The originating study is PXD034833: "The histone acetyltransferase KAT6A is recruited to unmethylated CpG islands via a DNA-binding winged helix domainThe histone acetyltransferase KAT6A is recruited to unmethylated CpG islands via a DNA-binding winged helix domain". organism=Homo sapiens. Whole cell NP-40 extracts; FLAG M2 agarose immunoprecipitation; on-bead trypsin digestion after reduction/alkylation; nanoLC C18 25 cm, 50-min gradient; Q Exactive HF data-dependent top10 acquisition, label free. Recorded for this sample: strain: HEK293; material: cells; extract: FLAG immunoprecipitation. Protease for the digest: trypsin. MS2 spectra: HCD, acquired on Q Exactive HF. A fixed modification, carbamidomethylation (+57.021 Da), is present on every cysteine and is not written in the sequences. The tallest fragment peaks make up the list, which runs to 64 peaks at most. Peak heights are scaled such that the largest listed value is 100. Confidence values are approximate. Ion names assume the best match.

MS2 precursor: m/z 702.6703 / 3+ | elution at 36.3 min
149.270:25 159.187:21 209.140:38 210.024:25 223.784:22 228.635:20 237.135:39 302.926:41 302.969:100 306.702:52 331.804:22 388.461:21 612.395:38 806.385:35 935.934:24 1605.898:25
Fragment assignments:
* 209.140 = a2
* 237.135 = b2
* 306.702 = y5++
* 612.395 = y5
Interpretation: HVEASGGSGPGDSGPSDPRLAR (prob. 60%); or none of these (prob. 40%)